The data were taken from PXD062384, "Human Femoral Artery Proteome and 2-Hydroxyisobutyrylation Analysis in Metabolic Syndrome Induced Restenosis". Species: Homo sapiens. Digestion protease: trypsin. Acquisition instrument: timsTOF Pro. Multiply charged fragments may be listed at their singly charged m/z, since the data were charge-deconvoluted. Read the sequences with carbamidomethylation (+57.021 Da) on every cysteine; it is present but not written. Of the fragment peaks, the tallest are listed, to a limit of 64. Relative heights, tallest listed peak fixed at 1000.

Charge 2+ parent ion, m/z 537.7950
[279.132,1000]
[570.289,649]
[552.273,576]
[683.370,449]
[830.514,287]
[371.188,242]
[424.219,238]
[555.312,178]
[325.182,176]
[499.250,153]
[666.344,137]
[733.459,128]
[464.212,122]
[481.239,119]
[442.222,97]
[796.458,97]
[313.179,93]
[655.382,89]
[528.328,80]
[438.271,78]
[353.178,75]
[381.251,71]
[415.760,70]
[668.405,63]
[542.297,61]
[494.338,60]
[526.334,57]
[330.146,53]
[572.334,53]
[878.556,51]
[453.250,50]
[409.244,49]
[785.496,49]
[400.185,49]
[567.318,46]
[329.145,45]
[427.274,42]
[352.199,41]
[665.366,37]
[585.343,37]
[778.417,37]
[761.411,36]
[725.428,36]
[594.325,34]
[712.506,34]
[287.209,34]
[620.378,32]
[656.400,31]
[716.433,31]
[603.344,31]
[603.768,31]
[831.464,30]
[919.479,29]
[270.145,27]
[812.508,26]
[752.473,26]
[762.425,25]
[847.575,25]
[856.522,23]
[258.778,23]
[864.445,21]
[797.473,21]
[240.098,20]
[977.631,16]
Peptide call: EQLQALIPY, probability 0.98
Formula: C50H79N11O15; Precursor error: -0.2 ppm; Explained intensity: 53%; Cleavages seen: 5 of 8; Observed mass: 1073.575 Da; Specificity: one end was not made by the enzyme
Fragment annotation:
- b2-18, 240.098
- y2, 279.132
- b3-18, 353.178
- b3, 371.188
- b4-18, 481.239
- b4, 499.250
- b5-18, 552.273
- b5, 570.289
- b6-18, 665.366
- b6-17, 666.344
- b6, 683.370
- b7, 796.458